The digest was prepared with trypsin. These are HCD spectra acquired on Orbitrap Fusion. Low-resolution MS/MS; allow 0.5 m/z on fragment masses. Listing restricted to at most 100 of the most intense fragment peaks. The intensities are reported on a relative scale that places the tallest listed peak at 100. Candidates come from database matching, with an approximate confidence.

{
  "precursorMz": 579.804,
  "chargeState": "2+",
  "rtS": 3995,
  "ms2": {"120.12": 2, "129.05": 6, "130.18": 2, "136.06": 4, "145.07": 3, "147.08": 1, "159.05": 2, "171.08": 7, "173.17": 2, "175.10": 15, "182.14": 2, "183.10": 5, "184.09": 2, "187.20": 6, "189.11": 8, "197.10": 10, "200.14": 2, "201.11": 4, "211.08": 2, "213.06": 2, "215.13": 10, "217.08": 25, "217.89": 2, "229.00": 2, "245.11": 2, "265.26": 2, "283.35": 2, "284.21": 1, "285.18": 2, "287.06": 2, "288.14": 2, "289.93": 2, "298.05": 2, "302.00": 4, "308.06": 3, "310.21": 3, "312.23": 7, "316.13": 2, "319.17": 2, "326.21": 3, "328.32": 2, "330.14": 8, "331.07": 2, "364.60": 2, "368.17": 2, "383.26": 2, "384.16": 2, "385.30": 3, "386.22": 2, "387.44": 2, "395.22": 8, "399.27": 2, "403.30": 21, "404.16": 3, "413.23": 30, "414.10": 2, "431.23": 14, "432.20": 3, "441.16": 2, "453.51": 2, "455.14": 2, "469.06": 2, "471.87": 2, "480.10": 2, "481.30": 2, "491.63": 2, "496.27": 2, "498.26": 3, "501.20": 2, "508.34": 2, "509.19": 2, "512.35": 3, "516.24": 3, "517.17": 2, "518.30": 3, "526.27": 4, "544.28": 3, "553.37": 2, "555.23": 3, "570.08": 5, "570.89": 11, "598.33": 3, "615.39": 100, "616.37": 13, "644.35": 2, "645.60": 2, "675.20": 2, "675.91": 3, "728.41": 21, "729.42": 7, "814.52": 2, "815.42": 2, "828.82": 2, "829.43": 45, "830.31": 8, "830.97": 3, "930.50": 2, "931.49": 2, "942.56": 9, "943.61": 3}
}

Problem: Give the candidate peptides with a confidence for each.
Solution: TDITLPDLDR
Probability correct: 99%

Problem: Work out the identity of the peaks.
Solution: 175.10 [y1], 189.11 [a2], 217.08 [b2], 312.23 [b3-H2O], 330.14 [b3], 385.30 [y3-H2O], 403.30 [y3], 404.16 [y3 13C], 413.23 [b4-H2O], 414.10 [b4-H2O 13C], 431.23 [b4], 432.20 [b4 13C], 518.30 [y4], 526.27 [b5-H2O], 544.28 [b5], 570.89 [precursor-H2O²⁺], 598.33 [y5-NH3], 615.39 [y5], 616.37 [y5 13C], 728.41 [y6], 729.42 [y6 13C], 829.43 [y7], 830.31 [y7 13C], 942.56 [y8], 943.61 [y8 13C]

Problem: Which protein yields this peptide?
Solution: Molecular chaperone Hsp33 (NS319_11700, A0A147HVM1, Sphingomonas sanguinis), residues 2 to 11 (other genes whose proteins hold it: 4).

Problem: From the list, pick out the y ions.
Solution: y1, y3, y4, y5, y6, y7 and y8.

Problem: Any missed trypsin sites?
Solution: None were missed.